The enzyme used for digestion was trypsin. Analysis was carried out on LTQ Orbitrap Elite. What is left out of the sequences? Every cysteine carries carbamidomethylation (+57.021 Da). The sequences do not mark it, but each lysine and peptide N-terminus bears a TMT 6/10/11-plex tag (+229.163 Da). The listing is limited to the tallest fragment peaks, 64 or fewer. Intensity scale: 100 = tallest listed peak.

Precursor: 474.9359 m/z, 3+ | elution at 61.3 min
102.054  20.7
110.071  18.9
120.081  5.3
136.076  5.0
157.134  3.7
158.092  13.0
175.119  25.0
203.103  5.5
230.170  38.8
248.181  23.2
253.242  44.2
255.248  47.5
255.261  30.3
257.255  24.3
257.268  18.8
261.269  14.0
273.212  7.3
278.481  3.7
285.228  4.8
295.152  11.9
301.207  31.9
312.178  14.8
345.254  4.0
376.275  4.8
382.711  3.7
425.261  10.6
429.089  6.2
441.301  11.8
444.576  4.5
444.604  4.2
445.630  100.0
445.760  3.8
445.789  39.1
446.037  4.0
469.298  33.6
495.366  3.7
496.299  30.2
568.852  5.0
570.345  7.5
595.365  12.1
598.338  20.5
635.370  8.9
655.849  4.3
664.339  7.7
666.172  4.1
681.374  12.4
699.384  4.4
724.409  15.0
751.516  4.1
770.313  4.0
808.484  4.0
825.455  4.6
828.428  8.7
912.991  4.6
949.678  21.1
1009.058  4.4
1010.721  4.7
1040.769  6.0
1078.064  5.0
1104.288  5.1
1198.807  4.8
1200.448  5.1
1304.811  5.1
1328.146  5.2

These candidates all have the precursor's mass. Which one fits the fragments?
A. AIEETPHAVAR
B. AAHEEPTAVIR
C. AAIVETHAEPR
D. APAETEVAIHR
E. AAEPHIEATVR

Option D.

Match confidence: 99%
Fragment ions: imm E = 102.05 | imm H = 110.07 | y1-NH3 = 158.09 | y1 = 175.12 | cleaved tag = 230.17 | a1 = 273.21 | y2-NH3 = 295.15 | b1 = 301.21 | y2 = 312.18 | y3 = 425.26 | a3 = 441.30 | b3 = 469.30 | y4 = 496.30 | a4 = 570.35 | y5 = 595.37 | b4 = 598.34 | b5-H2O = 681.37 | b5 = 699.38 | y6 = 724.41 | y7 = 825.46 | b6 = 828.43